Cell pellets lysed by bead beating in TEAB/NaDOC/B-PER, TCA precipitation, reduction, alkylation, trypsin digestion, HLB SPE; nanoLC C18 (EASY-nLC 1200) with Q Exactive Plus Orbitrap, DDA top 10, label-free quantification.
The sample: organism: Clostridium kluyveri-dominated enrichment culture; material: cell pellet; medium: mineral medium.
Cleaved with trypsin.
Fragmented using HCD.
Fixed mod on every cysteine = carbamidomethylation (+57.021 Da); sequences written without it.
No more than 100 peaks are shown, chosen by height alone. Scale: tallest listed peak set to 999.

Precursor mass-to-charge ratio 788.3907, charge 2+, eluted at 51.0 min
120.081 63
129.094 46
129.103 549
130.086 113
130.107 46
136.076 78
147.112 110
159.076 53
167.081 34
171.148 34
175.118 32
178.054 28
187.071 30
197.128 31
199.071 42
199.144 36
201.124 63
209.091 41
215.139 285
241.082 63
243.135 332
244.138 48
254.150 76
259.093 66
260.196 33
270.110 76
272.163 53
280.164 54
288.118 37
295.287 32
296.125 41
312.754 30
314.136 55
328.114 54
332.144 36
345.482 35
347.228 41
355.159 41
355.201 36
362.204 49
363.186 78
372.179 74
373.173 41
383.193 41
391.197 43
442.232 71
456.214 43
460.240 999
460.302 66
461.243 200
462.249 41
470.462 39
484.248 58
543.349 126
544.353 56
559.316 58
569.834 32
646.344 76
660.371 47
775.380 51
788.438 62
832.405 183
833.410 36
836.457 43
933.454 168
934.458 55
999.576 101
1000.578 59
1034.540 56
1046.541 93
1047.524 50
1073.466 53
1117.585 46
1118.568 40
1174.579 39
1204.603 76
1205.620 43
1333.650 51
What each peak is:
ion	m/z
y(1) +K	147.11
y(3) +SE	363.19
y(4) +P	460.24
y(5) +V	559.32
y(6) +S	646.34
y(7) +E	775.38
y(8) +G	832.41
y(9) +T	933.45
y(10) +L	1046.54
y(11) +A	1117.59
y(12) +S	1204.60
y(13) +E	1333.65
b(2) +IE	243.14
b(3) +E	372.18
y(1)-H2O	129.10
y(1)-NH3	130.09
y(4)-H2O	442.23
a(2)	215.14
internal SA	159.08
internal GE	187.07
internal VP	197.13
internal EE-H2O	241.08
internal SAL-H2O	254.15
internal EE	259.09
internal ESA-H2O	270.11
internal SAL	272.16
internal ESA	288.12
internal PSE-H2O	296.13
internal PSE	314.14
internal GESV	373.17
y(1)-H2O 13C	130.11
b(2) 13C	244.14
y(4) 13C	461.24
y(4) 13C2	462.25
y(8) 13C	833.41
y(9) 13C	934.46
Proposed peptide: IEESALTGESVPSEK - 99%
Modifications: none
Mass error: -0.4 ppm
Explained intensity: 69%
Bond coverage: 12 of 14
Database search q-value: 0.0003
Stretches of unproven order: I1-E2, S13-E14